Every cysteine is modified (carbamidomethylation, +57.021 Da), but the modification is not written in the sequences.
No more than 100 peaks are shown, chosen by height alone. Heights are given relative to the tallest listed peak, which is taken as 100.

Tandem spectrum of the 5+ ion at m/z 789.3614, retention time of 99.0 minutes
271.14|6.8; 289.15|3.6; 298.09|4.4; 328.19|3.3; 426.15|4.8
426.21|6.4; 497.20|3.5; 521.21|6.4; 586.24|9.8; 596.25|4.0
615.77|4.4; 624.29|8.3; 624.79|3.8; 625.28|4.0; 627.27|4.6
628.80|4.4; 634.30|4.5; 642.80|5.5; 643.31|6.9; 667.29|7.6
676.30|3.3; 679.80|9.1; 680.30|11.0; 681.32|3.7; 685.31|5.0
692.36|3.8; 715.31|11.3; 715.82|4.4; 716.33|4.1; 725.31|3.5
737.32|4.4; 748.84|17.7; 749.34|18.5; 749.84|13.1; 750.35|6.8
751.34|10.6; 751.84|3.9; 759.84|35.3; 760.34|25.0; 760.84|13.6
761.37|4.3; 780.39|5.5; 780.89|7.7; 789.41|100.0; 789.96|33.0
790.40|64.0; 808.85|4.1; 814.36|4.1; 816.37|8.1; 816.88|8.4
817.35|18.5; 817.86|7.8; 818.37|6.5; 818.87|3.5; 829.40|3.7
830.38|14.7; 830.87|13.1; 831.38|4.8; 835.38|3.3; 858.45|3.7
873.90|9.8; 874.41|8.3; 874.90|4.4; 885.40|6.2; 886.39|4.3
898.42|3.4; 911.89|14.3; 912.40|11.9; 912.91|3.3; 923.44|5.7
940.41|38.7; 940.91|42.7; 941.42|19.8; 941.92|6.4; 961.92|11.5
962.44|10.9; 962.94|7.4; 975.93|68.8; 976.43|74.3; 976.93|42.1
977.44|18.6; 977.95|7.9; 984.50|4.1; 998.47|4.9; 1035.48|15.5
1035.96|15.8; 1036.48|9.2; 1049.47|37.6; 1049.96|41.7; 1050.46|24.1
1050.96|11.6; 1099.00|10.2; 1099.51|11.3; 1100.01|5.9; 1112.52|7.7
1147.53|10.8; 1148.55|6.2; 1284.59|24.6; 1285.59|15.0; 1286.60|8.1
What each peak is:
mz,ion
289.15,y3+
426.21,y4+
586.24,y5+
685.31,y6+
885.40,y8+
998.47,y9+
1112.52,y10+
759.84,y14++
817.35,y15++
873.90,y16++
923.44,y17++
816.37,y22+++
1147.53,b11+
1284.59,b12+
642.80,b12++
748.84,b14++
830.38,b15++
911.89,b16++
940.41,b17++
627.27,b17+++
975.93,b18++
1049.47,b19++
1099.00,b20++
271.14,y3-H2O+
751.34,y14-NH3++
808.85,y15-NH3++
829.40,b9-H2O+
298.09,int CH
521.21,int PDGHN
634.30,int PDGHNI
643.31,b12++ isotope
749.34,b14++ isotope
749.84,b14++ 2nd isotope
750.35,b14++ 3rd isotope
751.84,y14-NH3++ isotope
760.34,y14++ isotope
760.84,y14++ 2nd isotope
817.86,y15++ isotope
830.87,b15++ isotope
831.38,b15++ 2nd isotope
940.91,b17++ isotope
941.42,b17++ 2nd isotope
941.92,b17++ 3rd isotope
976.43,b18++ isotope
976.93,b18++ 2nd isotope
977.44,b18++ 3rd isotope
1049.96,b19++ isotope
1050.46,b19++ 2nd isotope
1050.96,b19++ 3rd isotope
1099.51,b20++ isotope
1100.01,b20++ 2nd isotope
1148.55,b11+ isotope
1285.59,b12+ isotope
1286.60,b12+ 2nd isotope
Shortlist: {"DN(-nh3)GGPGLRPHYHPDYYGAFVLDPDGHNIEAVCHQAA": 0.60}

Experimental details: The material is from Cupriavidus metallidurans CH34. Sample conditions: medium: Tris-buffered mineral salt medium with sodium gluconate. Digestion enzyme: trypsin. Instrument = Orbitrap Exploris 480; fragmentation = HCD.